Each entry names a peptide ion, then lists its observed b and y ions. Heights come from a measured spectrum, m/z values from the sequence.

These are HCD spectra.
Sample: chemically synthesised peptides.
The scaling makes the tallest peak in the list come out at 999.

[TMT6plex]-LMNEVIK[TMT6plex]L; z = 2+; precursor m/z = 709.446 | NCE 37
343.254: 999 <b1>
474.295: 480 <b2>
489.360: 869 <y2>
588.338: 350 <b3>
602.444: 599 <y3>
643.899: 759 <b7²⁺>
701.512: 340 <y4>
717.380: 849 <b4>
816.449: 839 <b5>
830.555: 210 <y5>
929.533: 569 <b6>
944.598: 360 <y6>
1075.638: 569 <y7>

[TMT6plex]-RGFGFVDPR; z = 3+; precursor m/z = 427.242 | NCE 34
175.119: 210 <y1>
272.172: 999 <y2>
324.195: 30 <b4²⁺>
397.729: 100 <b5²⁺>
447.263: 70 <b6²⁺>
504.777: 839 <b7²⁺>
647.383: 10 <b4>
794.451: 40 <b5>

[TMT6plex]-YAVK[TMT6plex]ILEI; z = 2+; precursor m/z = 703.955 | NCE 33
261.145: 10 <y2>
393.234: 180 <b1>
460.802: 270 <b4²⁺>
464.271: 120 <b2>
517.344: 480 <b5²⁺>
563.339: 120 <b3>
573.886: 679 <b6²⁺>
638.407: 999 <b7²⁺>
844.570: 110 <y5>
920.597: 20 <b4>
943.639: 70 <y6>
1014.676: 130 <y7>
1033.681: 20 <b5>

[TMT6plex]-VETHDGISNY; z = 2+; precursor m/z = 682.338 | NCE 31
182.081: 20 <y1>
296.124: 40 <y2>
329.239: 20 <b1>
383.156: 40 <y3>
406.211: 380 <b5²⁺>
434.722: 999 <b6²⁺>
458.281: 110 <b2>
491.264: 250 <b7²⁺>
534.780: 180 <b8²⁺>
559.329: 120 <b3>
591.801: 200 <b9²⁺>
696.388: 140 <b4>
811.415: 170 <b5>
868.436: 150 <b6>
906.395: 10 <y8>
981.520: 120 <b7>
1068.552: 20 <b8>

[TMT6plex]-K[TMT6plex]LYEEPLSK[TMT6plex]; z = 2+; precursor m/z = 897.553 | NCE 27
376.276: 370 <y1>
463.308: 330 <y2>
587.428: 549 <b1>
666.402: 90 <b7²⁺>
673.445: 999 <y4>
700.512: 310 <b2>
709.918: 60 <b8²⁺>
802.487: 360 <y5>
863.576: 150 <b3>
931.530: 180 <y6>
992.618: 310 <b4>
1094.593: 230 <y7>
1121.661: 529 <b5>
1207.677: 280 <y8>
1331.797: 110 <b7>
1418.830: 90 <b8>

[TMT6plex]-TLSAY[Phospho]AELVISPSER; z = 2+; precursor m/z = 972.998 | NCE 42
175.119: 819 <y1>
304.162: 100 <y2>
331.218: 999 <b1>
391.194: 60 <y3>
444.302: 519 <b2>
488.246: 509 <y4>
531.334: 470 <b3>
575.278: 400 <y5>
602.371: 330 <b4>
688.362: 220 <y6>
787.431: 190 <y7>
845.401: 250 <b5>
900.515: 210 <y8>
916.438: 130 <b6>
1029.557: 110 <y9>
1045.480: 400 <b7>
1100.595: 110 <y10>
1158.565: 180 <b8>
1257.633: 70 <b9>

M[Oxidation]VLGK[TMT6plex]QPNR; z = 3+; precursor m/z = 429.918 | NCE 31
175.119: 210 <y1>
247.111: 90 <b2>
289.162: 10 <y2>
360.195: 40 <b3>
386.215: 140 <y3>
436.269: 50 <y5²⁺>
464.780: 619 <y6²⁺>
514.273: 50 <y4>
521.322: 999 <y7²⁺>
570.856: 140 <y8²⁺>

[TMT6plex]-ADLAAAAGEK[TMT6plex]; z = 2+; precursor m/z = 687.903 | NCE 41
301.207: 150 <b1>
376.276: 659 <y1>
416.234: 999 <b2>
505.318: 90 <y2>
529.318: 330 <b3>
562.340: 240 <y3>
600.355: 380 <b4>
633.377: 210 <y4>
671.393: 340 <b5>
704.414: 180 <y5>
742.430: 260 <b6>
775.451: 190 <y6>
813.467: 120 <b7>
846.488: 130 <y7>
870.488: 50 <b8>
959.572: 80 <y8>
999.531: 50 <b9>
1074.599: 30 <y9>

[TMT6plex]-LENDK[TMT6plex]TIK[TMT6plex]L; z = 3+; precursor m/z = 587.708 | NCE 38
343.254: 197 <b1>
472.297: 182 <b2>
489.360: 257 <y2>
529.816: 121 <b5²⁺>
530.878: 999 <y5²⁺>
580.340: 182 <b6²⁺>
586.340: 76 <b3>
602.444: 121 <y3>
636.882: 151 <b7²⁺>
645.413: 257 <y7²⁺>
701.367: 575 <b4>
703.492: 121 <y4>
709.935: 333 <y8²⁺>

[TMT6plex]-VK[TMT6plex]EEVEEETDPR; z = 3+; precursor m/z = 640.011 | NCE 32
175.119: 50 <y1>
272.172: 819 <y2>
408.273: 20 <b3²⁺>
472.794: 40 <b4²⁺>
522.329: 30 <b5²⁺>
586.850: 50 <b6²⁺>
651.371: 70 <b7²⁺>
715.893: 80 <b8²⁺>
766.416: 30 <b9²⁺>
823.930: 999 <b10²⁺>

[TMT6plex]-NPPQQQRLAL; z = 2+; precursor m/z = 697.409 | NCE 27
316.223: 70 <y3>
344.213: 999 <b1>
441.266: 50 <b2>
525.806: 340 <y9²⁺>
539.801: 140 <b7²⁺>
596.343: 70 <b8²⁺>
600.383: 30 <y5>
631.862: 160 <b9²⁺>
666.377: 60 <b4>
728.441: 20 <y6>
794.436: 20 <b5>
922.494: 20 <b6>
953.553: 40 <y8>
1050.605: 490 <y9>

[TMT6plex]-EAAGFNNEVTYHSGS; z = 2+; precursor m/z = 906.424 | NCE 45
163.071: 10 <y2>
359.213: 559 <b1>
387.162: 190 <y4>
430.250: 549 <b2>
501.287: 599 <b3>
558.308: 999 <b4>
705.377: 519 <b5>
819.420: 509 <b6>
933.463: 290 <b7>
1062.505: 280 <b8>
1161.574: 40 <b9>
1262.621: 10 <b10>